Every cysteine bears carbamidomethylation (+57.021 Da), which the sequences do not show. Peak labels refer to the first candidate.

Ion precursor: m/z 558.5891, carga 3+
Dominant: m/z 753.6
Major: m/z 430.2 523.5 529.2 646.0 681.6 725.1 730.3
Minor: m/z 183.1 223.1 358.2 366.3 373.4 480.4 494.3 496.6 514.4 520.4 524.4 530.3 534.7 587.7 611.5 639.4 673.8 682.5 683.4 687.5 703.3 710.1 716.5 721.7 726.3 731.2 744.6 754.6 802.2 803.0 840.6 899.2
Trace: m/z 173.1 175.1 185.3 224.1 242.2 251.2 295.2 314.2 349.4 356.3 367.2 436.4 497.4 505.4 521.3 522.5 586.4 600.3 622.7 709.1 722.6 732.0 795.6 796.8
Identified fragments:
y1 +R: 175.1
y4 +GPT: 430.2
y6 +EQ: 687.5
y11²⁺: 646.0
y12²⁺ +A: 681.6
y13²⁺ +S: 725.1
y14²⁺ +G: 753.6
y15²⁺ +P: 802.2
y14-H2O²⁺: 744.6
Call: APGSASEAFFEQGPTR and a sodium ion in place of a proton (+21.982 Da), position not fixed by the fragments (0.90)

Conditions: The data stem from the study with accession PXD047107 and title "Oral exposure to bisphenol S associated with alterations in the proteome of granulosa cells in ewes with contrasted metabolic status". Sampled organism(s): Ovis aries. Conditions of this sample: strain: Ile-de-France; material: granulosa cells from preovulatory follicles; fraction: gel band 1. Digested with trypsin. MS/MS acquired on LTQ Orbitrap Velos. The fragment scans are low resolution (about ±0.5 m/z).